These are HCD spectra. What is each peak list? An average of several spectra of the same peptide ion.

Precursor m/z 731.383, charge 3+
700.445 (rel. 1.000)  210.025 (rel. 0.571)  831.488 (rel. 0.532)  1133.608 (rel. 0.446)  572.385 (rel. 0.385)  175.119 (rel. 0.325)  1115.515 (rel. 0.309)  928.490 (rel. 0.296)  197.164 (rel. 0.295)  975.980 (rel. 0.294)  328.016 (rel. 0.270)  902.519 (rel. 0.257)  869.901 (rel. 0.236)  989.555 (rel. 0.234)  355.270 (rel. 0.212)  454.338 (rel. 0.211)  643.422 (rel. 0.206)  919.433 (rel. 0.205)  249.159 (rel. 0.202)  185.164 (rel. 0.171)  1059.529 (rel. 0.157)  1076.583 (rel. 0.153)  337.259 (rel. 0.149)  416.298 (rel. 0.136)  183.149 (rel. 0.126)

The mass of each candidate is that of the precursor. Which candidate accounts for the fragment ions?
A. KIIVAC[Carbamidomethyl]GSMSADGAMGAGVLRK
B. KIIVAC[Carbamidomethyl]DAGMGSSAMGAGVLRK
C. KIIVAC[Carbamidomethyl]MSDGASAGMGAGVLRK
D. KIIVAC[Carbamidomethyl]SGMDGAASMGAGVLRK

Option B, KIIVAC[Carbamidomethyl]DAGMGSSAMGAGVLRK.

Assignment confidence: 99%
Assigned peaks: 337.259: b3-H2O, 355.270: b3, 416.298: y3, 454.338: b4, 572.385: y5, 643.422: y6, 700.445: y7, 831.488: y8, 869.901: y18^2+, 902.519: y9, 919.433: y19^2+, 928.490: b9, 975.980: y20^2+, 989.555: y10, 1059.529: b10, 1076.583: y11, 1133.608: y12